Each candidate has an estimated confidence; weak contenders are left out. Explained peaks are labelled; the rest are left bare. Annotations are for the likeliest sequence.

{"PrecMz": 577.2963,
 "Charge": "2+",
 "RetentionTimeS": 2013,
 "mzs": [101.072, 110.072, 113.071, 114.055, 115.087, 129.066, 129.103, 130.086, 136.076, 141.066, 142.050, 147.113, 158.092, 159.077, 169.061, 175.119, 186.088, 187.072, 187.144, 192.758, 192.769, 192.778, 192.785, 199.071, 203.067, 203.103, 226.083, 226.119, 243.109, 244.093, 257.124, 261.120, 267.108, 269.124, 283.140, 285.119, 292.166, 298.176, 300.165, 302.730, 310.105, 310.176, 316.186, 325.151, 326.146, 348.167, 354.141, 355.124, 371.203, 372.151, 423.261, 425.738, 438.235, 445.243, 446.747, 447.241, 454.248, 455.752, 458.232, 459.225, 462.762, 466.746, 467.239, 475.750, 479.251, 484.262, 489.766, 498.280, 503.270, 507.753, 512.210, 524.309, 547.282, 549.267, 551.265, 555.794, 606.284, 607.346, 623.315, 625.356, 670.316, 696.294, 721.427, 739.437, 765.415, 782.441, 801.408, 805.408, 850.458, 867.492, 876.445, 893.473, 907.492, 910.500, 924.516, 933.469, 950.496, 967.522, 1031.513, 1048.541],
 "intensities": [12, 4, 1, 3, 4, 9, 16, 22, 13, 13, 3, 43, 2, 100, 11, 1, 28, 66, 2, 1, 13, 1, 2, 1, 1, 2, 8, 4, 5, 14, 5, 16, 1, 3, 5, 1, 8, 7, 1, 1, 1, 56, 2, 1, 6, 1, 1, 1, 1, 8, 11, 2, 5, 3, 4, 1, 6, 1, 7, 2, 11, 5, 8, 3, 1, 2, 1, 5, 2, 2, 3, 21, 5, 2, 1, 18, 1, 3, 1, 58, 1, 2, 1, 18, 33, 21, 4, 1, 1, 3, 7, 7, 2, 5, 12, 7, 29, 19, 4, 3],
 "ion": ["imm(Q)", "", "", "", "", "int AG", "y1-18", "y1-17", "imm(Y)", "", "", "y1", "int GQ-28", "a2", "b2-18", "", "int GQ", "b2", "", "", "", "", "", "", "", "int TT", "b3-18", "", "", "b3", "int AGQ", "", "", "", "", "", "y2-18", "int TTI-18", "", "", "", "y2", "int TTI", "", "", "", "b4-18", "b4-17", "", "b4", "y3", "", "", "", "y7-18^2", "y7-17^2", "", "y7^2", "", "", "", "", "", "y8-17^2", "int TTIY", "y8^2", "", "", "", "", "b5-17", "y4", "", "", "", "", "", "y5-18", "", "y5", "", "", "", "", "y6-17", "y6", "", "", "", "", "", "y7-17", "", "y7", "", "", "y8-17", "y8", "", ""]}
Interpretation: DAGQR(+0.98)TTIYK, probability 0.99
Modified residues: citrullination on R5
Monoisotopic mass: 1152.5775 Da
Share of listed intensity explained: 72%
Bond coverage: 8 of 9
Protein's organism: Homo sapiens
Measured neutral mass: 1152.578 Da

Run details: Taxonomy: Homo sapiens. The sample: material: saliva; clinical group: healthy; fraction: 3. Digest: trypsin. Fragmentation used: HCD.